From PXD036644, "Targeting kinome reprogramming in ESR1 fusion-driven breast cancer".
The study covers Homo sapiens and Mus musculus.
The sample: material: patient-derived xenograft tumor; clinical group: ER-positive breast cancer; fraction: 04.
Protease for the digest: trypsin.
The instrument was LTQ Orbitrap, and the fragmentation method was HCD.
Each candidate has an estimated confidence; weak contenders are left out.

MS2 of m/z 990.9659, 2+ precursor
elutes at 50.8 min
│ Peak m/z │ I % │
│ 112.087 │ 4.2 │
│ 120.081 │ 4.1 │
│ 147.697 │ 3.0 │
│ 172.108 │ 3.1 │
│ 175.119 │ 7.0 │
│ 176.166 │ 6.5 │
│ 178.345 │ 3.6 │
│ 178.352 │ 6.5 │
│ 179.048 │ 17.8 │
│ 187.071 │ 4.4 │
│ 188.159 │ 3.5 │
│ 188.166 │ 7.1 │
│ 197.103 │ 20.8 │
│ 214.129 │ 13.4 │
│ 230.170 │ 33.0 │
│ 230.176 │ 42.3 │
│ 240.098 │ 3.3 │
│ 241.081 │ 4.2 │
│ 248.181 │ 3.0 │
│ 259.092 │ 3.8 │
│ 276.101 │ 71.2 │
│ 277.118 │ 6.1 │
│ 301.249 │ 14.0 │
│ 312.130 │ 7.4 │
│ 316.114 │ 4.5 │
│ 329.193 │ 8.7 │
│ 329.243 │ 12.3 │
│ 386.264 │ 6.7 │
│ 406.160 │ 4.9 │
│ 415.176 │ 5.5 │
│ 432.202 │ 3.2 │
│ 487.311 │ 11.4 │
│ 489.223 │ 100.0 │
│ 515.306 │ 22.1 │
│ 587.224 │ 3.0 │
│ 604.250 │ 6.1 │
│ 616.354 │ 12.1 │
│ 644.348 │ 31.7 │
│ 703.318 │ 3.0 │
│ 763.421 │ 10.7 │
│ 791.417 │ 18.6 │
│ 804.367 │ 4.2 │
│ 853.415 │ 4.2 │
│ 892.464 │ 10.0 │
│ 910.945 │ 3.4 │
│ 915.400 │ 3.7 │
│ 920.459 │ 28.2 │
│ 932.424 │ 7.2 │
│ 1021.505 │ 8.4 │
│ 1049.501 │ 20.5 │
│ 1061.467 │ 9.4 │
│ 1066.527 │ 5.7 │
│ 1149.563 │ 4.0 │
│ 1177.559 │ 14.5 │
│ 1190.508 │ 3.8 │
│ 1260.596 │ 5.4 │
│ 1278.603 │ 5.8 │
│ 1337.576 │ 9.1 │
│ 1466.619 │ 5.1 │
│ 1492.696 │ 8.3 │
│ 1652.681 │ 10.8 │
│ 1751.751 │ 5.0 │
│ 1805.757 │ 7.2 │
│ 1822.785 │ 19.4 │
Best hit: (tmt)-VGEEFEEQTVDGRPC(cam)
ID confidence: 0.90
Modifications: a TMT 6/10/11-plex tag on the N-terminus and carbamidomethylation on C15; Calculated monoisotopic mass: 1979.9098 Da; Precursor error: +3.8 ppm; Intensity explained: 75%; From protein: Cellular retinoic acid-binding protein 2 (CRABP2, P29373); Observed mass: 1979.917 Da; Termini: one end was not made by the enzyme
Ion assignments: 112.087 [Imm-R-NH3], 120.081 [Imm-F], 179.048 [y1], 187.071 [GE internal], 214.129 [GR internal], 230.170 [whole tag], 241.081 [EE-H2O internal], 259.092 [EE internal], 276.101 [y2], 277.118 [EF internal], 316.114 [GEE internal], 386.264 [b2], 406.160 [EEF internal], 415.176 [y3-NH3], 432.202 [y3], 487.311 [a3], 489.223 [y4], 515.306 [b3], 587.224 [y5-NH3], 604.250 [y5], 616.354 [a4], 644.348 [b4], 703.318 [y6], 763.421 [a5], 791.417 [b5], 804.367 [y7], 853.415 [b13++], 892.464 [a6], 915.400 [y8-NH3], 920.459 [b6], 932.424 [y8], 1021.505 [a7], 1049.501 [b7], 1061.467 [y9], 1149.563 [a8], 1177.559 [b8], 1190.508 [y10], 1260.596 [b9-H2O], 1278.603 [b9], 1337.576 [y11], 1466.619 [y12], 1492.696 [b11], 1652.681 [y14]